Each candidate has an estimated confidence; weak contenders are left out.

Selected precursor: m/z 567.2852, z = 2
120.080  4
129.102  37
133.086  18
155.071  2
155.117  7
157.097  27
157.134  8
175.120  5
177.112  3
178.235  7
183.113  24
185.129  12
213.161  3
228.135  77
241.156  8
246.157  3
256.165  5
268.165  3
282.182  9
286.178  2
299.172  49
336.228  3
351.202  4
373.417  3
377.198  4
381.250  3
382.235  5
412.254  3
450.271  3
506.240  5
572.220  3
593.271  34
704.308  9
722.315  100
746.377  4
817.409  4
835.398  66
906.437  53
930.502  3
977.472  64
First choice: (+43.01)-IAAIESEMAR
Match probability: 85%
Modified residues: carbamylation on the N-terminus; Elemental formula: C46H80N14O17S; Theoretical neutral mass: 1132.5547 Da; Mass error: +1.0 ppm; Explained intensity: 82%; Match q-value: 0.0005; Neutral mass: 1132.556 Da
Ions assigned: 129.10 (a1) | 157.10 (b1) | 157.13 (int AI-28) | 175.12 (y1) | 185.13 (int AI) | 228.14 (b2) | 246.16 (y2) | 256.17 (int AAI) | 299.17 (b3) | 377.20 (y3) | 412.25 (b4) | 506.24 (y4) | 593.27 (y5) | 704.31 (y6-18) | 722.32 (y6) | 835.40 (y7) | 906.44 (y8) | 977.47 (y9)

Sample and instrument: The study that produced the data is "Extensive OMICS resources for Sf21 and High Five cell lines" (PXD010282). The study's record names Spodoptera frugiperda and Trichoplusia ni. Experimental condition: strain: High Five; material: cells; extract: tryptic peptides, high pH reversed-phase prefractionated; method: MaxQuant Andromeda peak list, HCD FTMS. Cleavage enzyme: trypsin. Fragments with a clear isotope pattern were recalculated as singly charged ions.